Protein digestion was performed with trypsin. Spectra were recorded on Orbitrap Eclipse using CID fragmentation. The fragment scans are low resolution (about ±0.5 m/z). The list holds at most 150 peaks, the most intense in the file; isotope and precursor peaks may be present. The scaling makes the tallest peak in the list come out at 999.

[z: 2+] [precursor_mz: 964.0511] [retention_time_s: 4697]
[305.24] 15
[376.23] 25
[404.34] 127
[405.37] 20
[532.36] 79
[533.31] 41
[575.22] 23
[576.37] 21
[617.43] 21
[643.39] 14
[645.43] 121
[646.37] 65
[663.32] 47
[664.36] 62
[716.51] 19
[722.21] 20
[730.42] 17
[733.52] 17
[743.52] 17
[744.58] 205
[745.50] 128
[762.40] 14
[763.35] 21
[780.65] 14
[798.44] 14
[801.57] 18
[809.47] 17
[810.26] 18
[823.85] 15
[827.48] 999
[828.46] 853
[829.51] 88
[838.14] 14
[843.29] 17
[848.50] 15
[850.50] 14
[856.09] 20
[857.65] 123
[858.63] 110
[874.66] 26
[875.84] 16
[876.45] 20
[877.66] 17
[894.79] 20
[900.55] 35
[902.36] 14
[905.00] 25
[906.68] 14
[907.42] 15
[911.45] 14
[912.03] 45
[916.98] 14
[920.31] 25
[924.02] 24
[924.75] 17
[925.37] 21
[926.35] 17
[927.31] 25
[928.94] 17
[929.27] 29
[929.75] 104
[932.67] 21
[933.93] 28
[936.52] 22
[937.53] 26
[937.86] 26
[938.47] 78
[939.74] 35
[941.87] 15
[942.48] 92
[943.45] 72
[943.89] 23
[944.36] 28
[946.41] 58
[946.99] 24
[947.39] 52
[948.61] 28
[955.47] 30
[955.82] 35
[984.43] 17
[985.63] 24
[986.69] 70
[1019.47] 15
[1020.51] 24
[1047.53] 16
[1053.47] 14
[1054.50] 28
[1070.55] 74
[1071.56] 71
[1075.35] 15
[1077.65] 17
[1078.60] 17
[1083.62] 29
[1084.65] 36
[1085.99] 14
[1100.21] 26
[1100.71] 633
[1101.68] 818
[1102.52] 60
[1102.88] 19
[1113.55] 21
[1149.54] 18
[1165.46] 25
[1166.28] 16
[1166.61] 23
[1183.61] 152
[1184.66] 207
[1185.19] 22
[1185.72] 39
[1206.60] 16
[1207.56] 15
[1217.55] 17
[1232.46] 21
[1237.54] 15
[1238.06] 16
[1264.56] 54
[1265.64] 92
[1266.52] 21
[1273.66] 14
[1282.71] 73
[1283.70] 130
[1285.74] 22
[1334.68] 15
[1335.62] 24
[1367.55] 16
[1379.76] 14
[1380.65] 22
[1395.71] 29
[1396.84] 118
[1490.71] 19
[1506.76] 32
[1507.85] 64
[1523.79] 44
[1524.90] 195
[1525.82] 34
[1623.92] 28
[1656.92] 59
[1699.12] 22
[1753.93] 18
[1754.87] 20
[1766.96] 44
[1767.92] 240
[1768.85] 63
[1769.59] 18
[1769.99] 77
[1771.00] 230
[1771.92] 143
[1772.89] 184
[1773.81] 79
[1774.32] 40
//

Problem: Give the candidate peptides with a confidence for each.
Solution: [TMTpro]-VQLVLQDPSGSLNPR
Est. probability: 0.99

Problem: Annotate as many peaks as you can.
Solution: 827.48 is y8; 942.48 is y9; 1070.55 is y10; 1183.61 is y11; 1282.71 is y12; 1395.71 is y13; 404.34 is b1; 532.36 is b2; 645.43 is b3; 744.58 is b4; 857.65 is b5; 985.63 is b6; 1100.71 is b7; 1265.64 is y12-NH3; 1506.76 is y14-NH3; 1083.62 is b7-NH3; 1524.90 is b12-NH3; 376.23 is a1; 617.43 is a3; 405.37 is b1 M+1; 646.37 is b3 M+1; 745.50 is b4 M+1; 1266.52 is y12-NH3 M+1; 1525.82 is b12-NH3 M+1

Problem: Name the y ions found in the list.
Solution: y8, y9, y10, y11, y12 and y13.

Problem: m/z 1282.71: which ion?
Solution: The peak at m/z 1282.71 is assigned to y12, which represents the last 12 residues (VLQDPSGSLNPR), charge 1+.